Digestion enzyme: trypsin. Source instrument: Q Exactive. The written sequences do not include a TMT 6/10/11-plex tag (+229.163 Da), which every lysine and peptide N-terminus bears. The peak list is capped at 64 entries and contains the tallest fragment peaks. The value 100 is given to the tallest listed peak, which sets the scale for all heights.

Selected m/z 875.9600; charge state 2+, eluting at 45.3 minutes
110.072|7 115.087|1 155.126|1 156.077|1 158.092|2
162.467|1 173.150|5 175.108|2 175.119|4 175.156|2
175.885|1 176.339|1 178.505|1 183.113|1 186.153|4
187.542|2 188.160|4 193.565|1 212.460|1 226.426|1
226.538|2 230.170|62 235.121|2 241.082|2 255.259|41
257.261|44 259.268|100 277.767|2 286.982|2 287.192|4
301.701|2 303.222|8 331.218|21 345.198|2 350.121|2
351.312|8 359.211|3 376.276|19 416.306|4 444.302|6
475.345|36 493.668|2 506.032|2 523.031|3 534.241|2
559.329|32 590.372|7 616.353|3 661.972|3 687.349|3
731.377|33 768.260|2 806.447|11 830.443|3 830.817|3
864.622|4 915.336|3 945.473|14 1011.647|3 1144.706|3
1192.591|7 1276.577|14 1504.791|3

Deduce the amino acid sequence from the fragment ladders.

Precursor m/z 875.9600 at 2+ works out to 1749.905 Da neutral mass.

y ladder as read from the C-terminus, with water plus a proton (19.018) as the base:
y1 376.276: +357.258 = K(+229.16)
y2 475.345: +99.069 = V
y3 590.372: +115.027 = D
y5 806.447: +216.075 = tentatively C + L/I, or D + T, or E + S, order unknown
y? 1192.591: +386.144 = residues left unassigned
Spacing between the final y ion and MH+: 558.32 = residues left unassigned

b ions read from the N-terminal end; the starting point is a proton (1.007):
b1 331.218: +330.211 = T with the terminal +229.16
b2 444.302: +113.084 = L/I
b3 559.329: +115.027 = a gap consistent with D
b4 616.353: +57.024 = G
b5 731.377: +115.024 = D
b6 830.443: +99.066 = V
b7 945.473: +115.030 = D
b? 1276.577: +331.104 = residues left unassigned
Going from the last b ion to the whole peptide (MH+ minus water): 456.33 = tentatively K(+229.16) + V, order unknown

Together the steps give TL{115.027}GDVD{216.075}DVK, with each open stretch written as its mass. Leu and Ile weigh the same, so both are written L.

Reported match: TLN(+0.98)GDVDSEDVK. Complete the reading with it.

- N(+0.98): calculated 115.027, observed 115.027
- SE: calculated 216.075, observed 216.075
Peptide mass: 1749.904 Da (calculated).

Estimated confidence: very strong
Peak assignments: 230.170 = cleaved tag | 303.222 = a1 | 331.218 = b1 | 376.276 = y1 | 416.306 = a2 | 444.302 = b2 | 475.345 = y2 | 559.329 = b3 | 590.372 = y3 | 616.353 = b4 | 731.377 = b5 | 806.447 = y5 | 830.443 = b6 | 945.473 = b7 | 1192.591 = y9 | 1276.577 = b10